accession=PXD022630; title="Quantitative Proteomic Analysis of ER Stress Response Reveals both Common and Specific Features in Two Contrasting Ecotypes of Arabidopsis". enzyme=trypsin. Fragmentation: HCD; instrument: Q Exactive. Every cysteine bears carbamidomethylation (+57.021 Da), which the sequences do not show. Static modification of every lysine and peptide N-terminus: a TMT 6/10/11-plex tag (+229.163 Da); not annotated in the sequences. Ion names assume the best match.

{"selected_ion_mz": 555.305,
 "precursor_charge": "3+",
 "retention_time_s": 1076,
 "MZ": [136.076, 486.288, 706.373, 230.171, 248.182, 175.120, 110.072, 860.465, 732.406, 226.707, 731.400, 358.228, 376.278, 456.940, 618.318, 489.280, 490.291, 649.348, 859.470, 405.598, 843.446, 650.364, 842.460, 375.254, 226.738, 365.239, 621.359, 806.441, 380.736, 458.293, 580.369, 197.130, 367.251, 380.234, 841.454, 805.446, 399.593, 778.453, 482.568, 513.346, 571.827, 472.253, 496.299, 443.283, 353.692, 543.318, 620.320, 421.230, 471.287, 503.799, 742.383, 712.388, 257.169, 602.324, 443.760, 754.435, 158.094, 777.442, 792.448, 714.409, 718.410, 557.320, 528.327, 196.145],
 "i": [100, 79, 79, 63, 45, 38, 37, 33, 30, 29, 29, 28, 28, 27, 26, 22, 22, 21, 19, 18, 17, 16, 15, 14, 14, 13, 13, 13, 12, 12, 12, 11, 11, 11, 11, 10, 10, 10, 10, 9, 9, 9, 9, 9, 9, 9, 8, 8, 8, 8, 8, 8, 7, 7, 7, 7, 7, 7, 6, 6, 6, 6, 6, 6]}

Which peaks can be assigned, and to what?
175.120: y1
489.280: y4
618.318: y5
731.400: y6
859.470: y7
358.228: b2
486.288: b3
649.348: b4
706.373: b5
805.446: b6
158.094: y1-NH3
472.253: y4-NH3
841.454: y7-H2O
421.230: y7-H2O(2+)
458.293: a3
621.359: a4
777.442: a6
136.076: imm(Y)
230.171: tag ion

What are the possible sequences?
* GAQYGVQLENTVR (prob. 90%)

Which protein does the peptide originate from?
Probable chalcone--flavanone isomerase 3 (CHI3, Q8VZW3), residues 98 to 110; the same sequence is also encoded elsewhere (other genes: 2).

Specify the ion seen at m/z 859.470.
You are looking at y7 at m/z 859.470, which corresponds to the last 7 residues (QLENTVR), charge 1+.